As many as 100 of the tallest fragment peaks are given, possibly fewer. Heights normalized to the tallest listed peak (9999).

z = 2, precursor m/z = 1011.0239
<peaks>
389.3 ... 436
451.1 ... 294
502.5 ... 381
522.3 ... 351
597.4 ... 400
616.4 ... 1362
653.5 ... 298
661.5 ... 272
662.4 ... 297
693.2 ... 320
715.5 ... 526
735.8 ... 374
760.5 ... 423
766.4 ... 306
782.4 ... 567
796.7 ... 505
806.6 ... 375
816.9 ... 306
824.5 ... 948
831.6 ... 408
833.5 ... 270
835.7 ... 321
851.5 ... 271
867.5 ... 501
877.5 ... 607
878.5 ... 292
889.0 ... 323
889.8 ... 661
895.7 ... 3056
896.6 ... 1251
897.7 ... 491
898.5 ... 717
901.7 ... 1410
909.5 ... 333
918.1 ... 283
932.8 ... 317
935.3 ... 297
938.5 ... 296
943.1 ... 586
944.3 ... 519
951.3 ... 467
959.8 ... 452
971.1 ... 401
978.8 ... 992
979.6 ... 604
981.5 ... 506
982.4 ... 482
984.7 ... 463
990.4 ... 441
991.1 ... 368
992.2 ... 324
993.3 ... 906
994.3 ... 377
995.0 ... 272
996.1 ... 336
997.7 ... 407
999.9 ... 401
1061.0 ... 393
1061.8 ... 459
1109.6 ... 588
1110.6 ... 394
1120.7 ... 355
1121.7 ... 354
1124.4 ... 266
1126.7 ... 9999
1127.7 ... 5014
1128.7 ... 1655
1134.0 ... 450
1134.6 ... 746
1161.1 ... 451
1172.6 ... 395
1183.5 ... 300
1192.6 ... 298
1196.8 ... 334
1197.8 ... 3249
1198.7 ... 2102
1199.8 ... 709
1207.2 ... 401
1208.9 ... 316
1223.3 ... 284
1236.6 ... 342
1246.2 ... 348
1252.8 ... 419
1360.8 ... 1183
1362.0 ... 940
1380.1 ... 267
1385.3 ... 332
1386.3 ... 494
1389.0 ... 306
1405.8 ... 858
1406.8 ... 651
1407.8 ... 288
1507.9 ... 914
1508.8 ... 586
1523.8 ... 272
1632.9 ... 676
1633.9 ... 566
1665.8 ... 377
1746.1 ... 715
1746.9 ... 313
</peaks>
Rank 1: LIESAM(+15.99)YAPQWVNIIEK
ID confidence: 0.99
Next best: none in contention
Mods: oxidation on M6 | Calculated mass: 2020.0339 Da | Intensity explained: 55% | Cleavages seen: 11 of 16 | Observed mass: 2020.033 Da
Assigned peaks: 389.3 = y3, 502.5 = y4, 616.4 = y5, 715.5 = y6, 901.7 = y7, 1126.7 = y9, 1197.8 = y10, 1360.8 = y11, 1507.9 = y12, 833.5 = y14++, 661.5 = b6, 824.5 = b7, 895.7 = b8, 1120.7 = b10, 1405.8 = b12, 1632.9 = b14, 1746.1 = b15, 877.5 = b8-H2O, 867.5 = a8, 878.5 = b8-H2O iso1, 896.6 = b8 iso1, 1127.7 = y9 iso1, 1198.7 = y10 iso1, 1362.0 = y11 iso1, 1406.8 = b12 iso1, 1508.8 = y12 iso1, 1633.9 = b14 iso1

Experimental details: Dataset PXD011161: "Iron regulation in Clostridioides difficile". Sample source (organism): Clostridioides difficile 050-P50-2011. Sample conditions: material: cells (cytoplasmic proteome); genotype: wild type; treatment: low iron; dose: 0.2 µM iron; time: exponential growth phase; medium: Clostridium difficile minimal medium (CDMM). Proteins were digested with trypsin. Tandem mass spectra were obtained on LTQ Orbitrap Elite by means of CID fragmentation. Fragment tolerance: 0.5 m/z.